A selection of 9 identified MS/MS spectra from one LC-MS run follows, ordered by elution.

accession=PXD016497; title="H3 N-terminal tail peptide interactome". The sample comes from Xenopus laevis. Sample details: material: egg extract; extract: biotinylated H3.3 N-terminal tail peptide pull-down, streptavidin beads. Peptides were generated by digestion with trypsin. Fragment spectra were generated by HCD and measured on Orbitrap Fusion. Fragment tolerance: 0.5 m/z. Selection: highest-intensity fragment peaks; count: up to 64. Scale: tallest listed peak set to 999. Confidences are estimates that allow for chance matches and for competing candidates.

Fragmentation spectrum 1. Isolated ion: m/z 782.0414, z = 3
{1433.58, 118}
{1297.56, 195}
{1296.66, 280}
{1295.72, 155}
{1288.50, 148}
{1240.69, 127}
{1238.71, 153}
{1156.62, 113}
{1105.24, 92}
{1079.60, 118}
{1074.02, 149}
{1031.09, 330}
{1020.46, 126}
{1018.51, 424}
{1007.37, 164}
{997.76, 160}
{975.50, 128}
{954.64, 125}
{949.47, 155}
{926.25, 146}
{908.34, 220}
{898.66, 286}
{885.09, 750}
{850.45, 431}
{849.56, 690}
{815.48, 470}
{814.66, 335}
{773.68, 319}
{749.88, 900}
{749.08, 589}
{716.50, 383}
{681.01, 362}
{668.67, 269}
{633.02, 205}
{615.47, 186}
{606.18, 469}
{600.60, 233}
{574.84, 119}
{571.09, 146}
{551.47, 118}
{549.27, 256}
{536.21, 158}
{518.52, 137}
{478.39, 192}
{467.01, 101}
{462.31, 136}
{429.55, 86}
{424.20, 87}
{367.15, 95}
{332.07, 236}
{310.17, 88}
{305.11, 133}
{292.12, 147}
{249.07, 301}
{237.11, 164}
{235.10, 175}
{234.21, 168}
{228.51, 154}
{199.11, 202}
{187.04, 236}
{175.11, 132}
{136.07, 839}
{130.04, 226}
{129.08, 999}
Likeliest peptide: VSYKAPS[+79.9663]VHGGYGGQGISVSSAR [probable, 85%]
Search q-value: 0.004
Marked peaks:
m/z 136.07: imm Y
m/z 175.11: y1
m/z 187.04: b2
m/z 332.07: b3-H2O
m/z 478.39: b4 or y15^3
m/z 549.27: b5
m/z 606.18: y6
m/z 716.50: y22-H3PO4^3 or y15^2
m/z 749.88: p-H3PO4^3
m/z 849.56: y18-H3PO4^2 or y17^2
m/z 885.09: y19-H3PO4^2
m/z 898.66: y18^2
m/z 1018.51: y11
m/z 1074.02: y22-H3PO4^2
m/z 1079.60: y21^2
m/z 1238.71: y13
m/z 1295.72: y14

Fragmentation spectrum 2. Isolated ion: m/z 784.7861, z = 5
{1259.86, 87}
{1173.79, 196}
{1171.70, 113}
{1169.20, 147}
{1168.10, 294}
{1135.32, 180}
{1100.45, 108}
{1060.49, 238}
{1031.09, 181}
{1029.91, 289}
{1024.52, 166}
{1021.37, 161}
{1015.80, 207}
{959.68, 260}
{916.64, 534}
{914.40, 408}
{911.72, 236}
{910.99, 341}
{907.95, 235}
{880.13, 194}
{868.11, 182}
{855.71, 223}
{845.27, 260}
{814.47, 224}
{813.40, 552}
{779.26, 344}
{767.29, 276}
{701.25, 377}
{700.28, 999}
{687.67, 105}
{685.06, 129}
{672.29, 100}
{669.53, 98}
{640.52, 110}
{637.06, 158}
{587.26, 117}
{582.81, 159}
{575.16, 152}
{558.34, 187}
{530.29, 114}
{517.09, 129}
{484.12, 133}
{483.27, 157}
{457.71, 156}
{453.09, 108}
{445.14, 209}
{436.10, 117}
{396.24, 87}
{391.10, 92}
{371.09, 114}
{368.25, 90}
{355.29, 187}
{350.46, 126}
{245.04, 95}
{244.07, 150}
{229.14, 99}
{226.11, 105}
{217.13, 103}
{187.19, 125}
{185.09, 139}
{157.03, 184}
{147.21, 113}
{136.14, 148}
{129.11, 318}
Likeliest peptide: ALDQFKEEVIFSDKGYVVEHPTSQQETISEEHAK selected as M+1 [confident, 98%]
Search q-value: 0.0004
Marked peaks:
m/z 129.11: y1-H2O
m/z 136.14: imm Y
m/z 147.21: y1
m/z 157.03: a2
m/z 185.09: b2
m/z 355.29: y3
m/z 457.71: y8^2
m/z 575.16: b5
m/z 587.26: b10^2
m/z 700.28: y6
m/z 701.25: y6 isotope
m/z 779.26: b20^3
m/z 813.40: y7
m/z 814.47: y7 isotope
m/z 914.40: y8
m/z 1060.49: b9
m/z 1135.32: y20^2
m/z 1168.10: b20^2

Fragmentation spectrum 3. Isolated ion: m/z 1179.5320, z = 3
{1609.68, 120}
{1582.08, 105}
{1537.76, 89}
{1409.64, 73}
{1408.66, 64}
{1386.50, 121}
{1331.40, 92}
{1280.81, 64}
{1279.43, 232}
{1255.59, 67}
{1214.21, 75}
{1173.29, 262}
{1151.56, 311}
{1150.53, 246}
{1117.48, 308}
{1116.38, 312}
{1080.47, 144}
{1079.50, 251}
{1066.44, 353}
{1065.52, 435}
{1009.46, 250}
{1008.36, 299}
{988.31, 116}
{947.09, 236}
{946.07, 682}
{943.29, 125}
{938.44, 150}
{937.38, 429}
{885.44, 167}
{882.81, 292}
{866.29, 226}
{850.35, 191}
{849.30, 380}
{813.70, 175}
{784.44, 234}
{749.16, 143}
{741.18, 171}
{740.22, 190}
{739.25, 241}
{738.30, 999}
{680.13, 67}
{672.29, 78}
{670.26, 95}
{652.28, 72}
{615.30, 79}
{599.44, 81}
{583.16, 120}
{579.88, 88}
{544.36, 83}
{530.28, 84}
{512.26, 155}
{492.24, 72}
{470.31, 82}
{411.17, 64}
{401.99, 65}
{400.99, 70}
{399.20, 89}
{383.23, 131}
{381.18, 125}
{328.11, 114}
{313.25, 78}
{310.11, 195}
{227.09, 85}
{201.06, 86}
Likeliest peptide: AEESNKAEEQPETAAEAAAAEEEAAAAQPETTYK selected as M+1 [probable, 85%]
Marked peaks:
m/z 201.06: b2
m/z 310.11: y2
m/z 411.17: y3
m/z 512.26: y4
m/z 738.30: y6
m/z 739.25: y6 isotope
m/z 849.30: y7-NH3
m/z 850.35: y7-NH3 isotope
m/z 866.29: y7
m/z 937.38: y8
m/z 938.44: y8 isotope
m/z 988.31: b9
m/z 1008.36: y9
m/z 1079.50: y10
m/z 1080.47: y10 isotope
m/z 1116.38: b10
m/z 1150.53: y11
m/z 1173.29: p-H2O^3
m/z 1255.59: b25-H2O^2
m/z 1279.43: y12
m/z 1408.66: y13
m/z 1537.76: y14

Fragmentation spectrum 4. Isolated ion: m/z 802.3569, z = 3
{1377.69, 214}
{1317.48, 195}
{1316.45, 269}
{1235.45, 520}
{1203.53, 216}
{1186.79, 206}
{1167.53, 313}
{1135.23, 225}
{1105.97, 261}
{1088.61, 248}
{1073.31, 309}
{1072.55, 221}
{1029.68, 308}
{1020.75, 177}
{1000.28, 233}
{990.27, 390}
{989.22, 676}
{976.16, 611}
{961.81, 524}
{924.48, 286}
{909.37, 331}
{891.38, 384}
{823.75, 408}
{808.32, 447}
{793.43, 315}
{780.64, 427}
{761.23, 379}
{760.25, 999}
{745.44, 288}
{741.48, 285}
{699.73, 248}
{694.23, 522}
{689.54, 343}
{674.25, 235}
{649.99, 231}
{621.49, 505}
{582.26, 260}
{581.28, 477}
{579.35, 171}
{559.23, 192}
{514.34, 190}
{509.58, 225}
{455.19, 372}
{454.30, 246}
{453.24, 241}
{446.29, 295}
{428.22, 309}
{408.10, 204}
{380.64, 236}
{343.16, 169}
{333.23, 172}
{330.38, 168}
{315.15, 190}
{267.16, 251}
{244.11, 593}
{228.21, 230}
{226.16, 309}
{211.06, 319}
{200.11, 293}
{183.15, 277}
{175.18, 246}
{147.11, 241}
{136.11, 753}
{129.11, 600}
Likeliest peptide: HEWQINTYEDVNDPCNLADK selected as M+1 [confident, 99%]
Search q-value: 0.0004
Marked peaks:
m/z 129.11: y1-H2O
m/z 136.11: imm Y
m/z 147.11: y1
m/z 267.16: b2
m/z 315.15: y3-H2O
m/z 333.23: y3
m/z 380.64: y7^2
m/z 446.29: y4
m/z 453.24: b3
m/z 455.19: b7^2
m/z 581.28: b4
m/z 694.23: b5
m/z 699.73: b11-NH3^2 or b11-H2O^2
m/z 760.25: y7
m/z 761.23: y7 isotope
m/z 808.32: b6
m/z 891.38: b7-H2O
m/z 909.37: b7
m/z 976.16: y17^2
m/z 989.22: y9
m/z 990.27: y9 isotope
m/z 1203.53: y11
m/z 1316.45: b10
m/z 1317.48: b10 isotope

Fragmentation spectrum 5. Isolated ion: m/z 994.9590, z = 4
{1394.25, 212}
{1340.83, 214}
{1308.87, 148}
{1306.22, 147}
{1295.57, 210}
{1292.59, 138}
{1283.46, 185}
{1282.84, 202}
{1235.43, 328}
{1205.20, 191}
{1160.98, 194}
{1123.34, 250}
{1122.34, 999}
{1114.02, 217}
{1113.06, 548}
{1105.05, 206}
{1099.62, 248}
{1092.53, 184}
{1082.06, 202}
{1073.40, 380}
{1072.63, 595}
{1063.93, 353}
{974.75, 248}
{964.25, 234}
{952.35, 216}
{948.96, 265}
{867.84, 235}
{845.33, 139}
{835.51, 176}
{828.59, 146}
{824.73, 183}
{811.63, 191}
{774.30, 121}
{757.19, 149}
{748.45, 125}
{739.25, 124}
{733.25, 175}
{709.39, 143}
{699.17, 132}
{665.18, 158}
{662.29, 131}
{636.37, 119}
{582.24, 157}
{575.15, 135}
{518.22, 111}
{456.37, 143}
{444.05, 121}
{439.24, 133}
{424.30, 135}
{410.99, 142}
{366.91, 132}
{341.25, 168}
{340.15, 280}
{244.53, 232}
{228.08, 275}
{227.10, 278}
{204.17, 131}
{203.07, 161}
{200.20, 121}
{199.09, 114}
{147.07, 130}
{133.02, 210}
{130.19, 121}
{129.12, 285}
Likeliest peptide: QVLDSKASKPEDIEEEDDDVPELVGNFDEASKNEAN selected as M+1 [probable, 90%]
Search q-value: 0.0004
From protein: Transcription factor BTF3 homolog 4 (btf3l4, Q4KLF5)
Marked peaks:
m/z 133.02: y1
m/z 200.20: a2
m/z 439.24: b4-NH3
m/z 456.37: b4
m/z 575.15: y5
m/z 662.29: y6
m/z 733.25: y7
m/z 748.45: b20^3
m/z 835.51: b15^2
m/z 845.33: y8-NH3
m/z 974.75: y18^2
m/z 1063.93: b19-H2O^2 or b19-NH3^2
m/z 1072.63: b19^2
m/z 1082.06: b29^3
m/z 1113.06: b20-H2O^2
m/z 1122.34: b20^2
m/z 1235.43: b22^2
m/z 1283.46: y35^3 or y23^2
m/z 1295.57: y12

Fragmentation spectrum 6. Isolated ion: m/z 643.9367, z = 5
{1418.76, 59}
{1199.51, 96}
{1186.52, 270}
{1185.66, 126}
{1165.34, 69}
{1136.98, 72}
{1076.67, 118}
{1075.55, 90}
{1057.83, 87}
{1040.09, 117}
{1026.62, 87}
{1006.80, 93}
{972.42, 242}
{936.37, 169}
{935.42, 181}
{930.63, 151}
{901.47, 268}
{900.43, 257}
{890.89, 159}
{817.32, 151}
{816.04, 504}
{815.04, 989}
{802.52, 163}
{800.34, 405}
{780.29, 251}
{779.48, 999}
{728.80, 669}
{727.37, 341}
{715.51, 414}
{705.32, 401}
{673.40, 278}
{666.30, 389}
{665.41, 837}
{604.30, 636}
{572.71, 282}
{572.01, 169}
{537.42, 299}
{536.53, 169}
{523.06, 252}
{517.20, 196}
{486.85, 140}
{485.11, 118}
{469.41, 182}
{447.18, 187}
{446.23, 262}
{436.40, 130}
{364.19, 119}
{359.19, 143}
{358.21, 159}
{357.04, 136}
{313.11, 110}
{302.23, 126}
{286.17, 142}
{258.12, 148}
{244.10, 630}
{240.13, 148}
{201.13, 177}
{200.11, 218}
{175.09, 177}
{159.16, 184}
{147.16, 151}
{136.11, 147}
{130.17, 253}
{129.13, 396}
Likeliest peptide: YERELMLHAADVEALQAAKEQLTSASAIR selected as M+1 [confident, 98%]
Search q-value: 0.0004
Marked peaks:
m/z 136.11: imm Y
m/z 175.09: y1
m/z 446.23: y4
m/z 517.20: y5
m/z 604.30: y6
m/z 665.41: b11^2
m/z 673.40: y13^2 or b5-H2O
m/z 705.32: y7
m/z 779.48: b13^2
m/z 815.04: b14^2
m/z 900.43: b24^3
m/z 935.42: b7 or b16^2
m/z 1006.80: b18^2
m/z 1075.55: y10
m/z 1185.66: y11-H2O
m/z 1186.52: y11-NH3 or a10
m/z 1199.51: b21^2

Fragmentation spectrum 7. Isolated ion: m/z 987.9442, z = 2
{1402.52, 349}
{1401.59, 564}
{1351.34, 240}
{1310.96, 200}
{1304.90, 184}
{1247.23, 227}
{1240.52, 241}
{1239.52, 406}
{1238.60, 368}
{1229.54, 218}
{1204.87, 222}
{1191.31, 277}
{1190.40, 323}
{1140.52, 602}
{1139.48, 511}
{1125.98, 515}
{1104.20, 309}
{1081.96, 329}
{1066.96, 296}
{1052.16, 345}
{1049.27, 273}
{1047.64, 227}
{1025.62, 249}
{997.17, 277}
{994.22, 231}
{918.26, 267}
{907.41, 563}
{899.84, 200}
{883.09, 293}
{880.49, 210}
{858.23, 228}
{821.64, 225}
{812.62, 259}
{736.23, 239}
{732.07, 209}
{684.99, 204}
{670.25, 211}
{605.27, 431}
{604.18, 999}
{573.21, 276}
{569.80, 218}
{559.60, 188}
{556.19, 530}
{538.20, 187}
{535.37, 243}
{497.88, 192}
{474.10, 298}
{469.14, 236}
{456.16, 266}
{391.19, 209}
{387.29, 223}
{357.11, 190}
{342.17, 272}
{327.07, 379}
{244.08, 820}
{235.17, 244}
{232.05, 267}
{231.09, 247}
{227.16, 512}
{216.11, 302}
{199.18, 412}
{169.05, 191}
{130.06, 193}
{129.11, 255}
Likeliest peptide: NETEVYVGSDFEPWSSK selected as M+1 [confident, 99%]
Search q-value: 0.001
Marked peaks:
m/z 129.11: y1-H2O
m/z 216.11: a2
m/z 244.08: b2
m/z 327.07: b3-H2O
m/z 456.16: b4-H2O
m/z 474.10: b4
m/z 556.19: b5-NH3
m/z 573.21: b5
m/z 604.18: y5
m/z 605.27: y5 isotope
m/z 736.23: b6
m/z 880.49: y7
m/z 1139.48: y10
m/z 1238.60: y11
m/z 1401.59: y12
m/z 1402.52: y12 isotope

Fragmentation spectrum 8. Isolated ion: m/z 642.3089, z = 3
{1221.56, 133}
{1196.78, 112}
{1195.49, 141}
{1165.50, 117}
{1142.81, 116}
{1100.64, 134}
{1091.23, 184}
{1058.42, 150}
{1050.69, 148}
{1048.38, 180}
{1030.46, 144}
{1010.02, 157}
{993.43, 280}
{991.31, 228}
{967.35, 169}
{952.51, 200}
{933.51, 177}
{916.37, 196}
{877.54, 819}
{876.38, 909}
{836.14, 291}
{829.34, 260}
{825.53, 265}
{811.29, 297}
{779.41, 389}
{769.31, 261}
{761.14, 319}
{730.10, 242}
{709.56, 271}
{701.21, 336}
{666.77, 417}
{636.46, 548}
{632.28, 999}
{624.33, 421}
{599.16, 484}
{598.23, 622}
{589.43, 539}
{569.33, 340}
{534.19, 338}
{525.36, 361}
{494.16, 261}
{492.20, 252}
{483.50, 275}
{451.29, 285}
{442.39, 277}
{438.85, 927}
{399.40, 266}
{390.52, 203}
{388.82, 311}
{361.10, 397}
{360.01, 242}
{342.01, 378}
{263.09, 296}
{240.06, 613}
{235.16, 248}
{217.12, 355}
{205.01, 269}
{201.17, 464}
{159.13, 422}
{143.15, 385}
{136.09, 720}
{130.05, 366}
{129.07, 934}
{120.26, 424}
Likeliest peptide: QQEDDLGFDPFDITRK selected as M+1 [probable, 90%]
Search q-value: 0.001
Marked peaks:
m/z 120.26: imm F
m/z 129.07: y1-H2O or b2^2
m/z 399.40: y10^3
m/z 438.85: y7^2
m/z 598.23: y10^2
m/z 632.28: y5
m/z 761.14: b13^2
m/z 769.31: b7-NH3
m/z 779.41: y6
m/z 811.29: b14^2
m/z 825.53: y14-H2O^2
m/z 876.38: y7
m/z 933.51: b8
m/z 991.31: y8
m/z 1048.38: b9
m/z 1195.49: y10

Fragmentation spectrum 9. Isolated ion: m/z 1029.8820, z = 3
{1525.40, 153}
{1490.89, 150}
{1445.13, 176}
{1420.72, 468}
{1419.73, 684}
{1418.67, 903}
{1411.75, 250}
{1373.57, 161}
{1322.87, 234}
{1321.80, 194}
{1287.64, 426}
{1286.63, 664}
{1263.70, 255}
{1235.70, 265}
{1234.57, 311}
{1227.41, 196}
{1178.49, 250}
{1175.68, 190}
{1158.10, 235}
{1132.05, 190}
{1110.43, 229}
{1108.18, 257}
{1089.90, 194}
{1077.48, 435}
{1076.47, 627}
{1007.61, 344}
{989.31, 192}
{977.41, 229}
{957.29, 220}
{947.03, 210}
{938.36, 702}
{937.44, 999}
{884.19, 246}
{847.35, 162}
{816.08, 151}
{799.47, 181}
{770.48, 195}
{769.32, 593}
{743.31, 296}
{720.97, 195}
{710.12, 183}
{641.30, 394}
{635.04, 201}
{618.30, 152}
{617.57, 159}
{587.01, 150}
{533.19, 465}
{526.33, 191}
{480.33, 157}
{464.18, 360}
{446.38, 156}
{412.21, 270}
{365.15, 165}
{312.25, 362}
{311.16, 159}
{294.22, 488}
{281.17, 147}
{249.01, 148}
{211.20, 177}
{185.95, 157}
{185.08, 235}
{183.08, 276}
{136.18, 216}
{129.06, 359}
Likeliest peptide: ESVEVPHQAVPIPITAPSPSIPAPEMPAPK selected as M+1 [probable, 90%]
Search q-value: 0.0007
Marked peaks:
m/z 129.06: y1-H2O
m/z 412.21: y4
m/z 641.30: b6
m/z 710.12: y14^2
m/z 769.32: y7
m/z 770.48: y7 isotope
m/z 799.47: b15^2
m/z 816.08: y24^3
m/z 937.44: y9
m/z 938.36: y9 isotope
m/z 977.41: b9
m/z 1076.47: b10
m/z 1077.48: b10 isotope
m/z 1234.57: y12
m/z 1235.70: y12 isotope
m/z 1286.63: b12
m/z 1287.64: b12 isotope
m/z 1321.80: y26^2
m/z 1418.67: y14
m/z 1419.73: y14 isotope